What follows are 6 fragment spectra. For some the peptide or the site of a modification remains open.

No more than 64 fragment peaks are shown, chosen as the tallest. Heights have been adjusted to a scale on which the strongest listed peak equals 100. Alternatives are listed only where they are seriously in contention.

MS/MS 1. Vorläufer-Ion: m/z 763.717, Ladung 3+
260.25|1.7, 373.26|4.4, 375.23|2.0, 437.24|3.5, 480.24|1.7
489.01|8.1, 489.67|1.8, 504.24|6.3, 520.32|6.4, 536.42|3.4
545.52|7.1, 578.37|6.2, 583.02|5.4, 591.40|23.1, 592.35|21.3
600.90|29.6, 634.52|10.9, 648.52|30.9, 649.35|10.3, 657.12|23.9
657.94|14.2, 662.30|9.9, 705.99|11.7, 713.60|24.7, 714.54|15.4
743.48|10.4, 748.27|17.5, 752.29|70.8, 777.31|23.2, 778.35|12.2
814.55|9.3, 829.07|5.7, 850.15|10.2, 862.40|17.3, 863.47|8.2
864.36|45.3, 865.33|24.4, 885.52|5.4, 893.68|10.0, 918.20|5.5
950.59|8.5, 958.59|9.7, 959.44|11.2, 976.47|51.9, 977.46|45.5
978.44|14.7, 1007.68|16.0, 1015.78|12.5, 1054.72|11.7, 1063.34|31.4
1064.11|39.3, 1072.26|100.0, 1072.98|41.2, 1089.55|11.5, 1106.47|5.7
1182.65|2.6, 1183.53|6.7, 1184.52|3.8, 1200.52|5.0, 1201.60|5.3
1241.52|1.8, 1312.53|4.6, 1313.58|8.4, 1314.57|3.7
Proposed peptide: none found
Observed mass: 2288.129 Da

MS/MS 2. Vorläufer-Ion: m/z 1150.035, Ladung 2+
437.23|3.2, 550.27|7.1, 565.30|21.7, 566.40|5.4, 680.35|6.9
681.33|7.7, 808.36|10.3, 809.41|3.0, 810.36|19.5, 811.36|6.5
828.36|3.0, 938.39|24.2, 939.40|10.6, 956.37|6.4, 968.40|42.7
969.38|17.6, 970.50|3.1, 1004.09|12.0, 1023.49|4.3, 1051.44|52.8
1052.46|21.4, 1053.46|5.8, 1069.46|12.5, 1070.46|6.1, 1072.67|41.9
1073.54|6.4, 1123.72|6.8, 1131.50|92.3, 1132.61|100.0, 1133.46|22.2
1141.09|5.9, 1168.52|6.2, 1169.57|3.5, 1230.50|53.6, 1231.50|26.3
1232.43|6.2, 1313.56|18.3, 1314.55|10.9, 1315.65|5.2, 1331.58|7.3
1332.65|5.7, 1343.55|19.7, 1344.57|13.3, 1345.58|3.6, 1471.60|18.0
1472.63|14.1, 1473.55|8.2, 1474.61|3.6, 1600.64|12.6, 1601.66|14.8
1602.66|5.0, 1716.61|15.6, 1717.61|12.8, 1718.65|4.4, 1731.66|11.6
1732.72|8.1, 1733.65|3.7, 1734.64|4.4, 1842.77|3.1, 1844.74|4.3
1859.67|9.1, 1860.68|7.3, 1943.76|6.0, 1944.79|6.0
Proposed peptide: [Acetyl]-LHFQMEQIVYC[Carbamidomethyl]QDQVYR [0.85]
Matched intensity: 74% | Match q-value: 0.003 | Taxon: Homo sapiens | Observed mass: 2298.055 Da
Interpreted peaks:
- y3, 437.23
- b4-H2O, 550.27
- y4, 565.30
- y5, 680.35
- b5-H2O, 681.33
- y6, 808.36
- y6 isotope, 809.41
- b6-H2O or b12²⁺, 810.36
- b6, 828.36
- b7-H2O, 938.39
- b7, 956.37
- y7, 968.40
- y7 isotope, 969.38
- y15²⁺, 1004.09
- b8-H2O, 1051.44
- b8, 1069.46
- b8 isotope, 1070.46
- y16²⁺, 1072.67
- y8, 1131.50
- precursor-H2O²⁺, 1141.09
- b9, 1168.52
- b9 isotope, 1169.57
- y9, 1230.50
- y9 isotope, 1231.50
- b10-H2O, 1313.56
- b10, 1331.58
- b10 isotope, 1332.65
- y10, 1343.55
- y10 isotope, 1344.57
- y11, 1471.60
- y11 isotope, 1472.63
- y12, 1600.64
- b12-H2O, 1601.66
- b13-H2O, 1716.61
- b13-H2O isotope, 1717.61
- y13, 1731.66
- y13 isotope, 1732.72
- b13, 1734.64
- y14-NH3, 1842.77
- b14-H2O, 1844.74
- y14, 1859.67
- y14 isotope, 1860.68
- b15-H2O, 1943.76

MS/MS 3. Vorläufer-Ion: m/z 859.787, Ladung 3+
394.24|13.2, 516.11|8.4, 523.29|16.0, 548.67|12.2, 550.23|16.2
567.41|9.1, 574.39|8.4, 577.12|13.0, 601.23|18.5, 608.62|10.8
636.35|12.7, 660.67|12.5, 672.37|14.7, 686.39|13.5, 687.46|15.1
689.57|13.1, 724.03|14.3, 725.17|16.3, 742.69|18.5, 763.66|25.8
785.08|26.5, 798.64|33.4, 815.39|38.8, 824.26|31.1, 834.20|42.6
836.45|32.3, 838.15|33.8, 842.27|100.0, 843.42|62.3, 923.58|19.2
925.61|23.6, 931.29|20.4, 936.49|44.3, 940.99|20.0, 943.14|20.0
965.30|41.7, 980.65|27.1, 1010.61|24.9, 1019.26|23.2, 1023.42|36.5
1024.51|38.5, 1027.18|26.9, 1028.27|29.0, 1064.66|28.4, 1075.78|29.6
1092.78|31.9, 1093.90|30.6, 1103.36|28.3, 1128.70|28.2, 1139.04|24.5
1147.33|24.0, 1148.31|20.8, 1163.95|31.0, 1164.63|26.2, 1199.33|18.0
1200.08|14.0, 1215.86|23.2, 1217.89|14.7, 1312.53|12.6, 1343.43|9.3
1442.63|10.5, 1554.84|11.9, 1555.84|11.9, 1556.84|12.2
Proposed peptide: NAVLAAMAEMVLQVLSGDQLEAAAR[Label:13C(6)] [0.90]
Matched intensity: 20% | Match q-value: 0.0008 | Taxon: Homo sapiens | Observed mass: 2576.339 Da
Interpreted peaks:
- y4, 394.24
- y5, 523.29
- y6, 636.35
- y9, 936.49
- b20-H2O²⁺ or y19²⁺, 1019.26
- y10, 1023.42
- b20²⁺, 1028.27
- b21²⁺, 1092.78
- y22²⁺, 1147.33
- b23²⁺, 1163.95
- b24²⁺, 1199.33
- b15, 1554.84
- b15 isotope, 1555.84

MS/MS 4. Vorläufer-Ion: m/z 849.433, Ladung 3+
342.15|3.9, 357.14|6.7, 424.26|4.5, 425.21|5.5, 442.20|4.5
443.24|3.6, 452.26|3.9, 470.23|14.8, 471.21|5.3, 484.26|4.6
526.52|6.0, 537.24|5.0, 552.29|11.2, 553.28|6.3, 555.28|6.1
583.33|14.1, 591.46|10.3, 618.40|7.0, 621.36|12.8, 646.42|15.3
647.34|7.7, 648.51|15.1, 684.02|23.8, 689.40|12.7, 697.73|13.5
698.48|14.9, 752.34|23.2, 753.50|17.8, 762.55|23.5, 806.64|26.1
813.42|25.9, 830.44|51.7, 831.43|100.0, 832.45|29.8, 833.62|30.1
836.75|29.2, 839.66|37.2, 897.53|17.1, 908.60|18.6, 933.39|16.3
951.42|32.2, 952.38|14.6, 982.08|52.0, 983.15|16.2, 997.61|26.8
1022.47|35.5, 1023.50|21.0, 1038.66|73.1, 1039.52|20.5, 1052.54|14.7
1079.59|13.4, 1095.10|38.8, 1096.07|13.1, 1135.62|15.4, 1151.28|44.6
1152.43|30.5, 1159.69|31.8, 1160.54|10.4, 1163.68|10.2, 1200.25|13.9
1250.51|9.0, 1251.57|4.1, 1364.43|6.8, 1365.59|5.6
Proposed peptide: GAVEIIFKGHENVEAAQAEYIEK as its M+1 isotope [0.90]
Matched intensity: 64% | Taxon: Homo sapiens | Observed mass: 2545.277 Da (M+1 peak)
Interpreted peaks:
- b4, 357.14
- a5, 442.20
- b5-H2O, 452.26
- b5, 470.23
- b5 isotope, 471.21
- y4, 552.29
- a6, 555.28
- b6, 583.33
- b11²⁺, 591.46
- b12²⁺, 648.51
- b13²⁺, 697.73
- y6, 752.34
- b14²⁺, 762.55
- y21³⁺, 806.64
- y22³⁺ or a8, 830.44
- b16²⁺, 833.62
- b17²⁺ or b9-H2O, 897.53
- y16²⁺, 908.60
- y8-H2O or b18²⁺, 933.39
- y8, 951.42
- y8 isotope, 952.38
- y17²⁺, 982.08
- b19²⁺, 997.61
- y9, 1022.47
- y9 isotope, 1023.50
- y18²⁺, 1038.66
- b10, 1052.54
- y19²⁺, 1095.10
- b21²⁺, 1135.62
- y10, 1151.28
- y10 isotope, 1152.43
- y20²⁺, 1159.69
- b11-H2O, 1163.68
- b22²⁺ or y21-H2O²⁺, 1200.25
- y11, 1250.51
- y11 isotope, 1251.57
- y12, 1364.43
- y12 isotope, 1365.59

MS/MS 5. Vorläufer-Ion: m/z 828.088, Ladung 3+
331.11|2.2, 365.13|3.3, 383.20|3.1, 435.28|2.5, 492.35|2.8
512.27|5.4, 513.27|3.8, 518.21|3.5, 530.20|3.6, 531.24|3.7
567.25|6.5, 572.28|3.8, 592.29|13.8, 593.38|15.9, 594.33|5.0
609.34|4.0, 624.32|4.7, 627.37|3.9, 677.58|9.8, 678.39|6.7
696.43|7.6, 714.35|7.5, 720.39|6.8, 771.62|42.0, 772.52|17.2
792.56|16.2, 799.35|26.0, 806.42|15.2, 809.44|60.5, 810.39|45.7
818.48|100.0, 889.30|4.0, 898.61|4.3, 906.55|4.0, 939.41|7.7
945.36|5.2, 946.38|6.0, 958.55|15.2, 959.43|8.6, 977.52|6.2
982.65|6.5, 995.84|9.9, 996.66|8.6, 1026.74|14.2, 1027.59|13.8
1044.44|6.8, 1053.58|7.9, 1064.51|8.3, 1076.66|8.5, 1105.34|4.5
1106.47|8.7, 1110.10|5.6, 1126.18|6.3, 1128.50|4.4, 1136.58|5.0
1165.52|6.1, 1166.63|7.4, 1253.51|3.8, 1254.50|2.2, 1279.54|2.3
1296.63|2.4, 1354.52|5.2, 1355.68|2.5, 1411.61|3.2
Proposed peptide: AC[Carbamidomethyl]VVHGSDLK[Label:2H(4)]DMTSEQLDDILK[Label:2H(4)] [0.99]
Matched intensity: 19% | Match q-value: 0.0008 | Taxon: Homo sapiens | Observed mass: 2481.242 Da
Interpreted peaks:
- b3, 331.11
- y4, 492.35
- b5, 567.25
- b6, 624.32
- y6, 720.39
- b9, 939.41
- y17²⁺, 958.55
- y8, 977.52
- b18²⁺, 995.84
- y18²⁺, 1026.74
- y9, 1064.51
- y19²⁺, 1076.66
- b20²⁺, 1110.10
- y20²⁺, 1126.18
- y10, 1165.52
- b21²⁺, 1166.63
- y11, 1296.63
- y12, 1411.61

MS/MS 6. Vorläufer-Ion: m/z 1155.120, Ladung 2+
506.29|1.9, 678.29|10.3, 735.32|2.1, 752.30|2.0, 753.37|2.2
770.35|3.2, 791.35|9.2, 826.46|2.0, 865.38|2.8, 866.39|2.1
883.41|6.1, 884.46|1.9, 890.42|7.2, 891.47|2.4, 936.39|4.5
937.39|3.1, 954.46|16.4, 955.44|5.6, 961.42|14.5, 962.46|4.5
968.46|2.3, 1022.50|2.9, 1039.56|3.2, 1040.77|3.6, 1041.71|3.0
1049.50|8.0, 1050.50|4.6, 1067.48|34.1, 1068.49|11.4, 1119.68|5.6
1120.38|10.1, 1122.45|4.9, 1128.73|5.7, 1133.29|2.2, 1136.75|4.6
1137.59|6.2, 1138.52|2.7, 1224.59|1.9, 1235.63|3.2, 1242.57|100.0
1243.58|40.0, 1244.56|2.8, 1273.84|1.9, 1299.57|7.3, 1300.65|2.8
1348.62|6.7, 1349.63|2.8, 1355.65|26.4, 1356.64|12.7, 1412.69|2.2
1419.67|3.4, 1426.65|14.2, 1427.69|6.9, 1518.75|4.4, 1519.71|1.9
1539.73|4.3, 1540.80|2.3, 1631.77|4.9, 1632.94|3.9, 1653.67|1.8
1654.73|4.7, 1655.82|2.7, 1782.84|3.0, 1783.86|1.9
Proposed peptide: ALGVE[Carbamidomethyl]QDLALPAIAVIGDQSSGK [0.65]
Observed mass: 2308.225 Da
Interpreted peaks:
- y5, 506.29
- y7, 678.29
- b7-H2O, 752.30
- b7-NH3, 753.37
- y8, 791.35
- b8-H2O, 865.38
- b8, 883.41
- b8 isotope, 884.46
- y9, 890.42
- y9 isotope, 891.47
- b9-H2O, 936.39
- b9, 954.46
- b9 isotope, 955.44
- y10, 961.42
- y10 isotope, 962.46
- a10, 1039.56
- b10-H2O, 1049.50
- b10, 1067.48
- b10 isotope, 1068.49
- y22²⁺, 1119.68
- y13-H2O, 1224.59
- b12, 1235.63
- y13, 1242.57
- y13 isotope, 1243.58
- b13, 1348.62
- b13 isotope, 1349.63
- y14, 1355.65
- y14 isotope, 1356.64
- b14, 1419.67
- y15, 1426.65
- y15 isotope, 1427.69
- b15, 1518.75
- b15 isotope, 1519.71
- y16, 1539.73
- y16 isotope, 1540.80
- b16, 1631.77
- b16 isotope, 1632.94
- y17, 1654.73
- y17 isotope, 1655.82
- y18, 1782.84
- y18 isotope, 1783.86

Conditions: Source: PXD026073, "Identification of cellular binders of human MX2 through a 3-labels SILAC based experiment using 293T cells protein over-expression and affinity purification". The specimen is from Homo sapiens. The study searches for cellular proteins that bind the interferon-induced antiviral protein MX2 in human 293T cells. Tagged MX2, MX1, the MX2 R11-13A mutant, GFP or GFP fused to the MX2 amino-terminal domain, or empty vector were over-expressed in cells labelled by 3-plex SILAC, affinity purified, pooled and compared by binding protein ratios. Protease used: trypsin. Data acquired on LTQ Orbitrap Velos. Low-resolution MS/MS; allow 0.5 m/z on fragment masses.